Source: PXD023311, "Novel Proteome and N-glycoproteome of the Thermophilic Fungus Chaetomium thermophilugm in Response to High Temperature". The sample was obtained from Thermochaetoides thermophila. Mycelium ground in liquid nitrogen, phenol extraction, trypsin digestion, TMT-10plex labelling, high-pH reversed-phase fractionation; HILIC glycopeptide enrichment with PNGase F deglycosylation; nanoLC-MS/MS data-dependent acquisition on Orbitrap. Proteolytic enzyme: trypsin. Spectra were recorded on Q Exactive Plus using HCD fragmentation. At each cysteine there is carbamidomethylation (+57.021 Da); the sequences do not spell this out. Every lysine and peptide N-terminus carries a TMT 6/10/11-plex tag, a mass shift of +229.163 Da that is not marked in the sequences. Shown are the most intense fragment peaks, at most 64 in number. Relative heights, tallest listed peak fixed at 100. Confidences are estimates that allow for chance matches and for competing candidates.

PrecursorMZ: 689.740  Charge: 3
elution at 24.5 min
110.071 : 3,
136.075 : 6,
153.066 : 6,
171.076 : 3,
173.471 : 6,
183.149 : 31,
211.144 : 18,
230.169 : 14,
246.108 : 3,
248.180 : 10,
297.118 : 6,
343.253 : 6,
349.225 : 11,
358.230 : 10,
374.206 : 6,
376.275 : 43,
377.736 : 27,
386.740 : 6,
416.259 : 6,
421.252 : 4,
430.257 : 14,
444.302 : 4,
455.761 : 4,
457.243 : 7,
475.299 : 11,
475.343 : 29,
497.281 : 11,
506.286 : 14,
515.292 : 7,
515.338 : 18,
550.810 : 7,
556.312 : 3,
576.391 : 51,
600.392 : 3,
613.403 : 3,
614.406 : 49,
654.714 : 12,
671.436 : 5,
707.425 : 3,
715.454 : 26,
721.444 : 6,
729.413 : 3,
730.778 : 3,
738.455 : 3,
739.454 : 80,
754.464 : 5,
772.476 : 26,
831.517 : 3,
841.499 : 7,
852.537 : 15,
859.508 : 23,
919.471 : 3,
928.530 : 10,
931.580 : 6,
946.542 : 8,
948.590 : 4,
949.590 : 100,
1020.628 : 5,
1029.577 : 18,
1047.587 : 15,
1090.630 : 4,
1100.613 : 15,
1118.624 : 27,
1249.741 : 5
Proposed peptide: ITAVTGSSTAPIYTVK - 0.99
Modified residues: only the fixed ones
Molecular formula: C88[13C]8H161N19[15N]2O28
Theoretical neutral mass: 2066.2029 Da
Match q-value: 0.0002
Source protein: Tudor domain-containing protein (CTHT_0042500, G0SAJ4)
Protein positions: 122-137
Species: Chaetomium thermophilum
Measured neutral mass: 2066.198 Da
Order not shown by the fragments: none
Assignments: y6 = 949.590 | y4 = 739.454 | y3 = 576.391 | b4 = 614.406 | y1 = 376.275 | internal-PI-CO = 183.149 | y2 = 475.343 | b10 = 1118.624 | b5 = 715.454 | b6 = 772.476 | b7 = 859.508 | b9-H2O = 1029.577 | b3 = 515.338 | internal-PI = 211.144 | b10-H2O = 1100.613 | b9 = 1047.587 | y5 = 852.537 | whole tag = 230.169 | y6²⁺ = 475.299 | b8-H2O = 928.530 | b8 = 946.542 | b7-H2O = 841.499 | b1 = 343.253 | internal-PIY = 374.206 | y4-H2O = 721.444 | y6-H2O = 931.580 | imm. Y = 136.075 | y7 = 1020.628 | b6-H2O = 754.464 | a10 = 1090.630 | b2 = 444.302 | a7 = 831.517 | internal-TGS = 246.108